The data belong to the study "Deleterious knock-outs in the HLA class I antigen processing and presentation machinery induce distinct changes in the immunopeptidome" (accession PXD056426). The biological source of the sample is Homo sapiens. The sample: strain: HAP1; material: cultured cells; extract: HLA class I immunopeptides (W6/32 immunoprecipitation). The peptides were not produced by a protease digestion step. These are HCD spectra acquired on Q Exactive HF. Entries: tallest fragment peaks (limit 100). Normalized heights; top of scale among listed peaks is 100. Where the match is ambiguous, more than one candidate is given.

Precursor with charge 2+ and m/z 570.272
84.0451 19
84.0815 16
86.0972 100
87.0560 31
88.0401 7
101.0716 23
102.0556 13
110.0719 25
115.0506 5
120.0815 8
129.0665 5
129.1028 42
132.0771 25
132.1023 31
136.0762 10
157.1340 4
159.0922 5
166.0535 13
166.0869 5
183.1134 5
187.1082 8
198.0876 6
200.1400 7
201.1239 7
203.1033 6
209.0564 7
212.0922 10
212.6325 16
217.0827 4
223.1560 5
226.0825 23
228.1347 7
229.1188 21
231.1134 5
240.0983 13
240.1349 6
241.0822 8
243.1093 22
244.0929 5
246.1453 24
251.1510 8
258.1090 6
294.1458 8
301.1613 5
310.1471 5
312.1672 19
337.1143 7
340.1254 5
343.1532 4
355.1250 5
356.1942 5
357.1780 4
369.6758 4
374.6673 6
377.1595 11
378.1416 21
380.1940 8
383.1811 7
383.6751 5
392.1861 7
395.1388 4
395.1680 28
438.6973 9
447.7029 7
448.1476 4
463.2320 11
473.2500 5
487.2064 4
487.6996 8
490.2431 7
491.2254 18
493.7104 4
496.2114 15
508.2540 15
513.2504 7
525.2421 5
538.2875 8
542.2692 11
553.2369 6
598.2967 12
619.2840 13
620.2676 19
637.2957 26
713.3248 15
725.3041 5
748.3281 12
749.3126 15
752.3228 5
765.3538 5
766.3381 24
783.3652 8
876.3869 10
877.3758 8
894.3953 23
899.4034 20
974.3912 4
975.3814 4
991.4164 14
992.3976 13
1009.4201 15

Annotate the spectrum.
86.0972 [immonium L/I] | 87.0560 [immonium N] | 132.1023 [y1] | 395.1680 [b3] | 637.2957 [b5] | 110.0719 [immonium H] | 766.3381 [b6] | 246.1453 [y2] | 101.0716 [a1] | 894.3953 [b7] | 378.1416 [b3-NH3] | 229.1188 [y2-NH3] | 620.2676 [b5-NH3] | 84.0451 [immonium E-H2O] | 491.2254 [b4-NH3] | 749.3126 [b6-NH3] | 508.2540 [b4] | 496.2114 [b8-NH3²⁺] | 991.4164 [b8-NH3] | 240.0983 [b2-H2O] | 102.0556 [immonium E] | 619.2840 [b5-H2O] | 748.3281 [b6-H2O] | 377.1595 [b3-H2O] | 876.3869 [b7-H2O] | 438.6973 [b7-H2O²⁺] | 241.0822 [b2-NH3] | 380.1940 [int EHI] | 251.1510 [int HI] | 877.3758 [b7-NH3] | 490.2431 [b4-H2O] | 447.7029 [b7²⁺] | 228.1347 [y2-H2O] | 258.1090 [b2] | 374.6673 [b6-H2O²⁺] | 356.1942 [y3-H2O] | 383.6751 [b6²⁺] | 310.1471 [b5-H2O²⁺] | 223.1560 [int HI-CO] | 357.1780 [y3-NH3]

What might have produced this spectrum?
QEHIEEQNL - 99%
Another precursor seems to contribute: NQWDGTQHGV (2+, m/z 571.26): 243.1093 [b2] | 312.1672 [y3] | 598.2967 [y6] | 713.3248 [y7] | 899.4034 [y8]